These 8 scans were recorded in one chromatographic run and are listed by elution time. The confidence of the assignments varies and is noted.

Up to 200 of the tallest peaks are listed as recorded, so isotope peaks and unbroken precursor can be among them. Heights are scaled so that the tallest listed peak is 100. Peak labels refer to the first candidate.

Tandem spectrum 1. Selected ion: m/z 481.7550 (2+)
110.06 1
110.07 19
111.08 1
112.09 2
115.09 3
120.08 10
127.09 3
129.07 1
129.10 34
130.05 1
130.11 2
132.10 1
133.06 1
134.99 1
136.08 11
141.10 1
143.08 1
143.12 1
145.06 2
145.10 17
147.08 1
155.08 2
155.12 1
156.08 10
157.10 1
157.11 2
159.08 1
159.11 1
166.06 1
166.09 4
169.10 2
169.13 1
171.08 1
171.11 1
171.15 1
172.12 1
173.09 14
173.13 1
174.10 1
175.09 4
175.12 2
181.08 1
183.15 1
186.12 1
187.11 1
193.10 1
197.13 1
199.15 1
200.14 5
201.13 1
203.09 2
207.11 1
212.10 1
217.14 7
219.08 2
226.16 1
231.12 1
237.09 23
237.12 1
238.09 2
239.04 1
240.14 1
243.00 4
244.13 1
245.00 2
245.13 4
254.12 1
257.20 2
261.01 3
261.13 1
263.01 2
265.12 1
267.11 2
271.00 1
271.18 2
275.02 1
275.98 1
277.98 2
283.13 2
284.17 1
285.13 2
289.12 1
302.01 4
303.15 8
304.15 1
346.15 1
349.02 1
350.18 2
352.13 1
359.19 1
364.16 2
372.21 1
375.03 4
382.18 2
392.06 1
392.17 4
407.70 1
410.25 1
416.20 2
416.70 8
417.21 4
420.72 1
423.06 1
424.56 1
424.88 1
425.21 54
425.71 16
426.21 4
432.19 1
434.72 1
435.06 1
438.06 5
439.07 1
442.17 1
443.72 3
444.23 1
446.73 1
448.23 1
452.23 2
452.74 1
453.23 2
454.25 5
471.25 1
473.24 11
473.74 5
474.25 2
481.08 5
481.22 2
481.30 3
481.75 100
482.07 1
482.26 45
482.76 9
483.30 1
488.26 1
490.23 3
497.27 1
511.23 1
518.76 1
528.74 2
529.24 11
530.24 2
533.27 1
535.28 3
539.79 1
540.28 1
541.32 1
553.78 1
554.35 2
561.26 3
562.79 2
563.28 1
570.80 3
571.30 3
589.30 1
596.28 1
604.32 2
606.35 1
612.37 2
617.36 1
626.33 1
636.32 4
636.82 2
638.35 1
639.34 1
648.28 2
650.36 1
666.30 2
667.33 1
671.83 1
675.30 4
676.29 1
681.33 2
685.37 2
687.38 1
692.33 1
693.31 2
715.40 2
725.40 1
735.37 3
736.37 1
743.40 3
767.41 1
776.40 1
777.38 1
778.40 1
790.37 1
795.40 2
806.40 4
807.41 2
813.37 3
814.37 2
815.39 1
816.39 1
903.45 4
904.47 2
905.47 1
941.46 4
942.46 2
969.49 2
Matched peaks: 132.10 [y1 +L], 604.32 [y5], 735.37 [y6 +M], 806.40 [y7 +A], 359.19 [b3 +RAM], 490.23 [b4 +M], 561.26 [b5 +A], 675.30 [b6 +N], 416.20 [b7++ +R], 271.18 [y2-NH3], 407.70 [b7-NH3++], 533.27 [a5], 473.24 [p-NH3++], 481.75 [p++], 112.09 [imm R-NH3], 473.74 [p-NH3++ iso1], 482.26 [p++ iso1], 482.76 [p++ iso2], 736.37 [y6 iso1], 807.41 [y7 iso1]
Peptide: RAMMANRL (90%)
Organism: Homo sapiens; Order taken from the database: none

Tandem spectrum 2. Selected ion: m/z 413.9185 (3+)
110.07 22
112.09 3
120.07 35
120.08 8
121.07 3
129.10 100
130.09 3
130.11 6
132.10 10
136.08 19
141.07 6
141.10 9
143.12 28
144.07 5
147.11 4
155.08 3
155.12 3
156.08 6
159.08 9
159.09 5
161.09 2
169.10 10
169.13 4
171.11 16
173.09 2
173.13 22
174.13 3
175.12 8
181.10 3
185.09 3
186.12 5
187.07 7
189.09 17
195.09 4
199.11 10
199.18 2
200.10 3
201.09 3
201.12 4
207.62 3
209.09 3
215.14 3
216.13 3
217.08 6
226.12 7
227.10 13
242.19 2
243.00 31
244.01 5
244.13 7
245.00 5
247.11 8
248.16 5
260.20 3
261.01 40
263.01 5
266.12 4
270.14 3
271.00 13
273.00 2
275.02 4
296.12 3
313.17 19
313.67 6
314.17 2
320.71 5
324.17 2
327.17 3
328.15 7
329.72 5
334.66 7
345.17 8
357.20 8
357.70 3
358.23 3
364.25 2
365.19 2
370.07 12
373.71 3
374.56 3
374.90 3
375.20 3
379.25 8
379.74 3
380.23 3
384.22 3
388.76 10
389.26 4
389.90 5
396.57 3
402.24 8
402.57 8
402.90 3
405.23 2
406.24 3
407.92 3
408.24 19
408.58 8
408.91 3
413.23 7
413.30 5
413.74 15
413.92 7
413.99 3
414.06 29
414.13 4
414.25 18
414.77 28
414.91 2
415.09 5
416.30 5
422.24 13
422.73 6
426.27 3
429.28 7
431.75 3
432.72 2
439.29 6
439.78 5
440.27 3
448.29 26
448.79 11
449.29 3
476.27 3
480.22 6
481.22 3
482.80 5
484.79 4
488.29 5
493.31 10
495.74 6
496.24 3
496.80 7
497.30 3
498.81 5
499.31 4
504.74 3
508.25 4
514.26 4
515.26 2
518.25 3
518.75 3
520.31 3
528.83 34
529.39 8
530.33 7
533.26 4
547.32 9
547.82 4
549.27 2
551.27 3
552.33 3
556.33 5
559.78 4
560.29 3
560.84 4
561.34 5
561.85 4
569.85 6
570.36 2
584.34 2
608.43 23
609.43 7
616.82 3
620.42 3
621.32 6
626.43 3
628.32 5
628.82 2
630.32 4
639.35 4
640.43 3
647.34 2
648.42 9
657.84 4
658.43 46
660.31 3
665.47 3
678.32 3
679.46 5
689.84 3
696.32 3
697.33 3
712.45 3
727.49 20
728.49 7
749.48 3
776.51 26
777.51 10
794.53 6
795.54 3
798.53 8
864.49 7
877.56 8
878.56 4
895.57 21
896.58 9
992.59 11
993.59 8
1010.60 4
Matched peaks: 120.07 [y1 +T], 248.16 [y2 +K], 727.49 [y6], 364.25 [y6++], 798.53 [y7 +A], 895.57 [y8 +P], 448.29 [y8++], 498.81 [y9++ +T], 556.33 [y10++ +D], 244.13 [b2 +KD], 345.17 [b3 +T], 173.09 [b3++], 992.59 [b9], 496.80 [b9++], 560.84 [b10++ +K], 877.56 [y8-H2O], 439.29 [y8-H2O++], 439.78 [y8-NH3++], 547.32 [y10-H2O++], 226.12 [b2-H2O], 227.10 [b2-NH3], 327.17 [b3-H2O], 328.15 [b3-NH3], 496.24 [b5-NH3], 375.20 [b7-NH3++], 431.75 [b8-NH3++], 488.29 [b9-NH3++], 552.33 [b10-NH3++], 216.13 [a2], 407.92 [p-H2O+++], 408.24 [p-NH3+++], 413.92 [p+++], 270.14 [int TPA], 608.43 [int PRLLK], 648.42 [int PAPRLL], 112.09 [imm R-NH3], 121.07 [y1 iso1], 408.58 [p-NH3+++ iso1], 408.91 [p-NH3+++ iso2], 448.79 [y8++ iso1], 449.29 [y8++ iso2], 497.30 [b9++ iso1], 499.31 [y9++ iso1], 547.82 [y10-H2O++ iso1], 609.43 [int PRLLK iso1], 728.49 [y6 iso1], 896.58 [y8 iso1], 993.59 [b9 iso1]
Peptide: KDTPAPRLLKT (98%)
Organism: Homo sapiens; Order taken from the database: P6-L9

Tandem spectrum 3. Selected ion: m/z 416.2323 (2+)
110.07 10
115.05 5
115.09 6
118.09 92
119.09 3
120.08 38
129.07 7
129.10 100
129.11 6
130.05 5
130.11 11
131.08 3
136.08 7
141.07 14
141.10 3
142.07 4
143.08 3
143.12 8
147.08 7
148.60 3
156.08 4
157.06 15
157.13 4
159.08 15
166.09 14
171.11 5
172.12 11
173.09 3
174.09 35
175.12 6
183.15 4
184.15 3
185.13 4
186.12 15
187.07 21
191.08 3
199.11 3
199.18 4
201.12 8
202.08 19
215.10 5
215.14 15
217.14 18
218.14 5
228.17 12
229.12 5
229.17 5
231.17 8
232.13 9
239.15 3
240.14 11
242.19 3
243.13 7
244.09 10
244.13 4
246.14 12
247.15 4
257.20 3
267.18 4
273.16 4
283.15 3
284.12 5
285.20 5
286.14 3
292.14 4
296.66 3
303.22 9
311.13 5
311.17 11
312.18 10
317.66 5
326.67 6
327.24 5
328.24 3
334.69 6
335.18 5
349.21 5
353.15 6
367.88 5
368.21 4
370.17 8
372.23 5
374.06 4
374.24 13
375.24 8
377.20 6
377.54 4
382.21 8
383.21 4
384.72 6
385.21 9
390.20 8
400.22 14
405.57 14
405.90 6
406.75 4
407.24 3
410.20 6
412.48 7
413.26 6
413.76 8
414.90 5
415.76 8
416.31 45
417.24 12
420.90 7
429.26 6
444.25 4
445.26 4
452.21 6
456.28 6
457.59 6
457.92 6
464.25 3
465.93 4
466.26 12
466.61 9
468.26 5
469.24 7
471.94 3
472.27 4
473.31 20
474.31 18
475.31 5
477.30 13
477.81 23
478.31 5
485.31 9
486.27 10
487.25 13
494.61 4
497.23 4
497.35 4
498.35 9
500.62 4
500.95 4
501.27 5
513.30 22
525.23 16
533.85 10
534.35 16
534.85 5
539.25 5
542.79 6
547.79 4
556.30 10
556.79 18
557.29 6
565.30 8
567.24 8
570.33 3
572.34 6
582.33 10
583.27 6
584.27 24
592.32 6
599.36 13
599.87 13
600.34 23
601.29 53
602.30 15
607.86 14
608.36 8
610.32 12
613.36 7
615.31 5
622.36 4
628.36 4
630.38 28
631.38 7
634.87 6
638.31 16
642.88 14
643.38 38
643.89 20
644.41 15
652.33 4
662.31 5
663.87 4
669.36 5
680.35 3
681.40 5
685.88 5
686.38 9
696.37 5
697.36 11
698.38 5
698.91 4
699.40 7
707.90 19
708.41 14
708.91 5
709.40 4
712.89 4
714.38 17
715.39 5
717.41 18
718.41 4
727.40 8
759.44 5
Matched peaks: 118.09 [y1 +V], 231.17 [y2 +I], 630.38 [y6], 717.41 [y7 +S], 202.08 [b2 +NS], 486.27 [b5 +GKV], 601.29 [b6 +D], 714.38 [b7 +I], 613.36 [y6-NH3], 699.40 [y7-H2O], 370.17 [b4-NH3], 468.26 [b5-H2O], 469.24 [b5-NH3], 583.27 [b6-H2O], 584.27 [b6-NH3], 292.14 [b6-H2O++], 696.37 [b7-H2O], 697.36 [b7-NH3], 174.09 [a2], 686.38 [a7], 273.16 [int SGK], 372.23 [int SGKV], 400.22 [int GKVD], 456.28 [int KVDI], 119.09 [y1 iso1], 602.30 [b6 iso1], 631.38 [y6 iso1], 718.41 [y7 iso1]
Peptide: NSGKVDIV (75%)

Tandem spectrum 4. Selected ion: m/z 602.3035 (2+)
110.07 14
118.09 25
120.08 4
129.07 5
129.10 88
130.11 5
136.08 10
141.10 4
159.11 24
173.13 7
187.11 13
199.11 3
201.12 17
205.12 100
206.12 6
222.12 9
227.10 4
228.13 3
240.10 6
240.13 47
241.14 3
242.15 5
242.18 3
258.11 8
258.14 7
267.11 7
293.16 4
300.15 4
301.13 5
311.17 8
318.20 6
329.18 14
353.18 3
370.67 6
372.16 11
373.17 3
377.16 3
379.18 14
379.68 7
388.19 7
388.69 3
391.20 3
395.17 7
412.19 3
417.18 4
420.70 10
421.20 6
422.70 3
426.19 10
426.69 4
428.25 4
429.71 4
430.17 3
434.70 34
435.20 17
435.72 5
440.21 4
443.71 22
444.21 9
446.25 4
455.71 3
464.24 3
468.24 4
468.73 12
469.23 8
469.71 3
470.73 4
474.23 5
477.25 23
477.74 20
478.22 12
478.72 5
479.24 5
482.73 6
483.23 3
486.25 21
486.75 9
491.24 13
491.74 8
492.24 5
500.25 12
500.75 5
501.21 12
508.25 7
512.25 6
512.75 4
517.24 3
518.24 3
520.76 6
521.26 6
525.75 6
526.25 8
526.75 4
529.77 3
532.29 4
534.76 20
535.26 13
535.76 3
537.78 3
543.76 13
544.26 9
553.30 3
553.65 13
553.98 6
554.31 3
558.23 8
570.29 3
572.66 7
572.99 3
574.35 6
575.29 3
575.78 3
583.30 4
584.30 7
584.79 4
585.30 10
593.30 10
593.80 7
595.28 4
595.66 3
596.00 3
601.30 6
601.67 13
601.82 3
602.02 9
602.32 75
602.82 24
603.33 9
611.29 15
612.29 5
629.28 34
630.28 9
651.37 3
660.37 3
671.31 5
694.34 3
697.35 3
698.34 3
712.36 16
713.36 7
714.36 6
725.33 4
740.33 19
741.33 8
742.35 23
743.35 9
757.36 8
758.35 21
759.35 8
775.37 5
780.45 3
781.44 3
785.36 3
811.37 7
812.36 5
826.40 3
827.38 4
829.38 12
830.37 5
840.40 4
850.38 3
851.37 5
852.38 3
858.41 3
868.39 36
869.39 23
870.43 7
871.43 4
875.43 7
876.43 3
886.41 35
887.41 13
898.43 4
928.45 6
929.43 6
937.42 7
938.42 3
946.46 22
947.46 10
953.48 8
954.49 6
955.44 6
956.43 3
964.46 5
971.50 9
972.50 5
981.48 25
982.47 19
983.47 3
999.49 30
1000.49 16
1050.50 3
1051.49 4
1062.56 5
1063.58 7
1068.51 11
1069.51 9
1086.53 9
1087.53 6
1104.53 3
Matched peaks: no ion series assigned
Peptide: unknown

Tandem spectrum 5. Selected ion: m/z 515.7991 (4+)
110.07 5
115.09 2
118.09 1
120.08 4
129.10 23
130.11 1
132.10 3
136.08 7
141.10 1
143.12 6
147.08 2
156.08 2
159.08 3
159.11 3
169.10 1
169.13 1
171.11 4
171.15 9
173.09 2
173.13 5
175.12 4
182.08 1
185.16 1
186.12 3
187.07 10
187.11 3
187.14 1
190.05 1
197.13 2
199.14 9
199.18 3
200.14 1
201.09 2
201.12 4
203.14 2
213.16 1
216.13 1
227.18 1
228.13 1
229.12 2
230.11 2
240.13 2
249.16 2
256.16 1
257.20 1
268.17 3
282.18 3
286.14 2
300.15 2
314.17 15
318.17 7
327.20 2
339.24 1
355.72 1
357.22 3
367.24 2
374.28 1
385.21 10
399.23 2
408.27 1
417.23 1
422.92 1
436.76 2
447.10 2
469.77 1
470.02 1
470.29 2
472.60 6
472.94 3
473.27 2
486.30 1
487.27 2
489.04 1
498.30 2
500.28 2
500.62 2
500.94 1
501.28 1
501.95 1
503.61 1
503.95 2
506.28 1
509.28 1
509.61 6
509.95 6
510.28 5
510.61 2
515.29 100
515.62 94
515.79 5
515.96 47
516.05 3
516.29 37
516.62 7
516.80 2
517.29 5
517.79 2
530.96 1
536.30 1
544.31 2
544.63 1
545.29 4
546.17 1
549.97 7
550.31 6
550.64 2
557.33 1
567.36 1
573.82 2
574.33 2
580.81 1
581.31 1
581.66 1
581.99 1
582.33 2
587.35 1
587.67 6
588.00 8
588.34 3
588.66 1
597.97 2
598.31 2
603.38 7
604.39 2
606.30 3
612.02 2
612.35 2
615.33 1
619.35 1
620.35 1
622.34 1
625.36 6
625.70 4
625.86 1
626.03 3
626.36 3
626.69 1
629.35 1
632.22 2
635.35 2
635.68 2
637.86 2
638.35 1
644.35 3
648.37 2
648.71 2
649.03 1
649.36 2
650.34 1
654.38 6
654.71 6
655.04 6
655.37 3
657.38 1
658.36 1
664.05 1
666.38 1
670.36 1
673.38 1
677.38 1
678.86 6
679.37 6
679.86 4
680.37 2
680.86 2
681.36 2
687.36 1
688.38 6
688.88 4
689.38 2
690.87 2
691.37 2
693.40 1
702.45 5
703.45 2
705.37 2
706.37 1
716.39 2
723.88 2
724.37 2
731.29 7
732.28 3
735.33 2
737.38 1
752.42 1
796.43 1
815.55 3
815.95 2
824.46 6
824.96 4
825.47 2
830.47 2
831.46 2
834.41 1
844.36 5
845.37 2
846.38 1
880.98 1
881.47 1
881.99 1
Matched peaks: 175.12 [y1 +R], 573.82 [y9++], 637.86 [y10++ +Q], 688.38 [y11++ +T], 752.42 [y12++ +K], 530.96 [y13+++ +S], 824.46 [y14++ +G], 549.97 [y14+++], 880.98 [y15++ +I], 587.67 [y15+++], 625.36 [y16+++ +L], 654.38 [y17+++ +S], 187.11 [b2 +VS], 557.33 [b6], 677.38 [b13++], 629.35 [b17+++], 815.95 [y14-NH3++], 169.10 [b2-H2O], 282.18 [b3-H2O], 159.11 [a2], 136.08 [imm Y], 550.31 [y14+++ iso1], 550.64 [y14+++ iso2], 588.00 [y15+++ iso1], 588.34 [y15+++ iso2], 625.70 [y16+++ iso1], 626.03 [y16+++ iso2], 626.36 [y16+++ iso3], 654.71 [y17+++ iso1], 688.88 [y11++ iso1], 689.38 [y11++ iso2], 824.96 [y14++ iso1]
Peptide: VSLIGSKTQIPTQRYGRR (90%)
Organism: Homo sapiens; Order taken from the database: I10-Q13, R14-R17

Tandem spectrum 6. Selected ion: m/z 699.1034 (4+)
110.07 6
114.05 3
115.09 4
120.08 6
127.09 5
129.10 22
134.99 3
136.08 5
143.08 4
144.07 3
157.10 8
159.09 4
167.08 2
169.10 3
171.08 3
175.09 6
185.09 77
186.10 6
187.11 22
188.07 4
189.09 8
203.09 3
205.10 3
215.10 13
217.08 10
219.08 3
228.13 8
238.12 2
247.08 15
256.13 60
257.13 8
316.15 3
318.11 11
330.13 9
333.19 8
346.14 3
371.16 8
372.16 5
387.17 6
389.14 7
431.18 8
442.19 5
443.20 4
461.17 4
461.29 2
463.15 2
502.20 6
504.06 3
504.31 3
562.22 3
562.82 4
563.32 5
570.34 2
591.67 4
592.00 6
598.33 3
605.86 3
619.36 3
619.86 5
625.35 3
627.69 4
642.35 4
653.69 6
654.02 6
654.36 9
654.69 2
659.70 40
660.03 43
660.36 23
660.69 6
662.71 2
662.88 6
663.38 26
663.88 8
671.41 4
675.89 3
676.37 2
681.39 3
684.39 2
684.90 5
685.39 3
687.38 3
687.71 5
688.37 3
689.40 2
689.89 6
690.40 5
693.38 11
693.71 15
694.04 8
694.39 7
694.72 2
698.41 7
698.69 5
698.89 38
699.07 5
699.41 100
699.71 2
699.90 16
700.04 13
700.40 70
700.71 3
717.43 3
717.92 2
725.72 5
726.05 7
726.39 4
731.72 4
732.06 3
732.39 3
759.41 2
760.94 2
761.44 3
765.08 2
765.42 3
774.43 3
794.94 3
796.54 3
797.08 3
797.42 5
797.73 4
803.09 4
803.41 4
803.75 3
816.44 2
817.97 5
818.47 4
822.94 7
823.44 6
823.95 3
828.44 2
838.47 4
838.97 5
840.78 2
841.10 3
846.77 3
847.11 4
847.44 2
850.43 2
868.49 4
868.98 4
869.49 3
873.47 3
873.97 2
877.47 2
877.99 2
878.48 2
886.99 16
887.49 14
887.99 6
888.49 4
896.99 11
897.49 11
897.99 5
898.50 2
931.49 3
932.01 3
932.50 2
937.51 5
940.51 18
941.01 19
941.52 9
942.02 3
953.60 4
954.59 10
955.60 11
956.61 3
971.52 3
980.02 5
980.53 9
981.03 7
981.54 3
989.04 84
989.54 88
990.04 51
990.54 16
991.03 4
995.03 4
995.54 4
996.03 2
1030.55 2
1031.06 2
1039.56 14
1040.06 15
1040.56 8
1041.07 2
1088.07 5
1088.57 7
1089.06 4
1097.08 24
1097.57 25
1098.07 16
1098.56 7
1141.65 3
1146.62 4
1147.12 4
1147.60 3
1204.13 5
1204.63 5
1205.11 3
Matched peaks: no ion series assigned
Peptide: no reliable match

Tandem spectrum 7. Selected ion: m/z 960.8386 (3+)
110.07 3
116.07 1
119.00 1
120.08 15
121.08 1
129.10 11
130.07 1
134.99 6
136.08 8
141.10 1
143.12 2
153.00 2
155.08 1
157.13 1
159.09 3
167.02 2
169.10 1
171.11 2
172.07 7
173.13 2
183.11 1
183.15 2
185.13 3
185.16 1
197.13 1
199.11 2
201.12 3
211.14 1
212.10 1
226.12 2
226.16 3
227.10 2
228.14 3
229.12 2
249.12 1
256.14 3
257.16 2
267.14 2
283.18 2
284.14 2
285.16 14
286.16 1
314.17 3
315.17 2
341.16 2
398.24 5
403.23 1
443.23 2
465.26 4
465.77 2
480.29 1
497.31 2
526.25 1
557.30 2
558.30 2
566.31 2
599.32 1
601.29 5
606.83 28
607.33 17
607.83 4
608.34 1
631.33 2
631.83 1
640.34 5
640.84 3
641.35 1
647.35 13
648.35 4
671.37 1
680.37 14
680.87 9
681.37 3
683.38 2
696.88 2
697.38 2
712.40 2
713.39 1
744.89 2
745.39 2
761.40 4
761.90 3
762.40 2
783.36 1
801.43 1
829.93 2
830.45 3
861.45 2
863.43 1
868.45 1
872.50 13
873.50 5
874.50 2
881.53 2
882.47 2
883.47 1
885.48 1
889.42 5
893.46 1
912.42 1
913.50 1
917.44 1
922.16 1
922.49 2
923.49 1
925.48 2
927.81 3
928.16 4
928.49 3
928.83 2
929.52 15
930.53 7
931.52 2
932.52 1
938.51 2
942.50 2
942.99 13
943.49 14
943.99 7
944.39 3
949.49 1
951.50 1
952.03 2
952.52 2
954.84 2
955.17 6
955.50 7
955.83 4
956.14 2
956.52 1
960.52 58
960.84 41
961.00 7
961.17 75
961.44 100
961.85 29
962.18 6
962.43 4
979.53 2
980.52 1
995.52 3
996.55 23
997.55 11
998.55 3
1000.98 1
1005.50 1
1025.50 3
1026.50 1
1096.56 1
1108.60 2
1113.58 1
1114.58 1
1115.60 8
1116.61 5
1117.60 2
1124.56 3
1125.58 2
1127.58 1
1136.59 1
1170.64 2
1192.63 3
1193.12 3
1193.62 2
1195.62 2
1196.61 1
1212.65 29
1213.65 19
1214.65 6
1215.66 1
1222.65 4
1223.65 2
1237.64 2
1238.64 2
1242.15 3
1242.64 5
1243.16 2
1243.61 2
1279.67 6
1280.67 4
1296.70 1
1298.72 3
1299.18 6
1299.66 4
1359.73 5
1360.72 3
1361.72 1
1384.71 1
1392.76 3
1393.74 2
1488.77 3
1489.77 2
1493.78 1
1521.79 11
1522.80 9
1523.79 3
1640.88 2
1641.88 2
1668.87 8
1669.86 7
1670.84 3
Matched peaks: no ion series assigned
Peptide: unknown

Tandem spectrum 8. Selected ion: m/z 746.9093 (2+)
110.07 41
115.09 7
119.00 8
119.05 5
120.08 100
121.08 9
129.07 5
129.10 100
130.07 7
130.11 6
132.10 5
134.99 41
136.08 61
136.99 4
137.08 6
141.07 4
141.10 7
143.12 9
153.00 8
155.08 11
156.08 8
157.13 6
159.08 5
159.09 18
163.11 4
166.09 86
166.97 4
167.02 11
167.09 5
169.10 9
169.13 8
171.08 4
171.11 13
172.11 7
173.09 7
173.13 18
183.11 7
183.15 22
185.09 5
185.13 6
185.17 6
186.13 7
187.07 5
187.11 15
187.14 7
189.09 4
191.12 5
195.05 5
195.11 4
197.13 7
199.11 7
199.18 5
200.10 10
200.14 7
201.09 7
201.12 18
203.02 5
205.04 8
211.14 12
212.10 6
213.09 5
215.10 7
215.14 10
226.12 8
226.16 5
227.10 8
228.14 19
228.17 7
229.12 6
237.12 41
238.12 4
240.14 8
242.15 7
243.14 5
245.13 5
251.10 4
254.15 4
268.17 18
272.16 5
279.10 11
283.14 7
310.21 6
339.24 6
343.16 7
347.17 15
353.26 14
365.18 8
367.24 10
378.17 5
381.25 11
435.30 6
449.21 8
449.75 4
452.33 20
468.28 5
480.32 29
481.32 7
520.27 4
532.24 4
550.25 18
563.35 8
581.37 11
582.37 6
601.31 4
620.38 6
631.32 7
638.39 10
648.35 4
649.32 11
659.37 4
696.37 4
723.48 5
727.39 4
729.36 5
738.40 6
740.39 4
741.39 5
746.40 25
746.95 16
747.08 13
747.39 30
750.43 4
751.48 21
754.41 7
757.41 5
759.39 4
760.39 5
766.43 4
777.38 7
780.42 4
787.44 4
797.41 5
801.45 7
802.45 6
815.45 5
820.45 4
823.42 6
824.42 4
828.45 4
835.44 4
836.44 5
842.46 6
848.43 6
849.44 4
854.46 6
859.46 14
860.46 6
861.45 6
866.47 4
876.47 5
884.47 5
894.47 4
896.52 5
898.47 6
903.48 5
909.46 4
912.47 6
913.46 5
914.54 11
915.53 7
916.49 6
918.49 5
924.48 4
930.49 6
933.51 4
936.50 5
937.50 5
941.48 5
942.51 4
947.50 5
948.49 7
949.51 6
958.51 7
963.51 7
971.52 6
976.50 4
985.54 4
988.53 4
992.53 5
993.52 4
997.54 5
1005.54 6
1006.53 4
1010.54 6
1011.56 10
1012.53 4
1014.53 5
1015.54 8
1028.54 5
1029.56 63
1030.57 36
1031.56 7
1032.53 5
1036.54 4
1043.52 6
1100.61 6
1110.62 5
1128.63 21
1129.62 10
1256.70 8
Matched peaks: 166.09 [y1 +F], 237.12 [y2 +A], 365.18 [y3 +Q], 171.11 [b2 +LG], 268.17 [b3 +P], 381.25 [b4 +L], 480.32 [b5 +V], 581.37 [b6 +T], 638.39 [b7 +G], 751.48 [b8 +L], 914.54 [b9 +Y], 1029.56 [b10 +D], 1128.63 [b11 +V], 1256.70 [b12 +Q], 347.17 [y3-H2O], 563.35 [b6-H2O], 620.38 [b7-H2O], 896.52 [b9-H2O], 1011.56 [b10-H2O], 1110.62 [b11-H2O], 143.12 [a2], 353.26 [a4], 452.33 [a5], 723.48 [a8], 738.40 [p-NH3++], 254.15 [int TGL-H2O], 272.16 [int TGL], 310.21 [int PLV], 343.16 [int DVQ], 367.24 [int GPLV], 378.17 [int YDV], 449.21 [int GLYD], 468.28 [int PLVTG], 120.08 [imm F], 136.08 [imm Y], 121.08 [imm F iso1], 137.08 [imm Y iso1], 167.09 [y1 iso1], 238.12 [y2 iso1], 481.32 [b5 iso1], 1030.57 [b10 iso1]
Peptide: LGPLVTGLYDVQAF (99%)
Organism: Homo sapiens; Order taken from the database: L1-G2

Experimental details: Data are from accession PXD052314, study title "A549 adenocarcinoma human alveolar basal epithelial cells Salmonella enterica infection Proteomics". Species listed for the study: Escherichia coli and Homo sapiens. Protease treatment was omitted before the peptides were measured. Run on Orbitrap Exploris 480, fragmented with HCD.